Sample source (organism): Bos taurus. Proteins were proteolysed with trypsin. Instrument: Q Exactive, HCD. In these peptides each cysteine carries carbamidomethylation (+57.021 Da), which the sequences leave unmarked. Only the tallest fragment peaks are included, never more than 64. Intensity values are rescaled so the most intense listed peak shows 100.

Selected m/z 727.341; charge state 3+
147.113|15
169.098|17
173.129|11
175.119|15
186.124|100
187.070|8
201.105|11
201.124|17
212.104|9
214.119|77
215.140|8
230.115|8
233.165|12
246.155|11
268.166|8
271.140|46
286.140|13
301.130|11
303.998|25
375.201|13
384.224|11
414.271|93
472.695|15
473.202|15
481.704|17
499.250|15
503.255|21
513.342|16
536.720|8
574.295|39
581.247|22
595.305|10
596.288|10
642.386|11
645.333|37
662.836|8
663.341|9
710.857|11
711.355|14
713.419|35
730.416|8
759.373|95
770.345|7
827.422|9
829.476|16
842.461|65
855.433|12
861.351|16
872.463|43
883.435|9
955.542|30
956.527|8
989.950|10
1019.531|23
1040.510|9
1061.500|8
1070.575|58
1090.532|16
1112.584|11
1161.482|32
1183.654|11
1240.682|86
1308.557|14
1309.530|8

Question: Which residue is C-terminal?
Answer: Arginine (R).

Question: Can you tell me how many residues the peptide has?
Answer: Number of residues: 19.

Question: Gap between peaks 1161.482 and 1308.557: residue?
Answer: The gap is 147.075, which matches phenylalanine (F), residue mass 147.068.

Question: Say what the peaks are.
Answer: 175.119 (y1 +R); 246.155 (y2 +A); 375.201 (y3 +E); 503.255 (y4 +Q); 574.295 (y5 +A); 645.333 (y6 +A); 759.373 (y7 +N); 872.463 (y8 +I); 1019.531 (y9 +F); 861.351 (b7); 1161.482 (b10 +TQA); 1308.557 (b11 +F); 855.433 (y8-NH3); 201.105 (a2); 473.202 (internal PPYD)

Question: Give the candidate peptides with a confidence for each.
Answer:
1. MPPYDEQTQAFINAAQEAR - firm
Likely co-fragmented peptide: NVGLDIEAEVPAVK (2+, m/z 727.40): 147.113 (y1); 214.119 (b2); 271.140 (b3); 384.224 (b4); 414.271 (y4); 499.250 (b5); 513.342 (y5); 642.386 (y6); 713.419 (y7); 842.461 (y8); 955.542 (y9); 1070.575 (y10); 1183.654 (y11); 1240.682 (y12)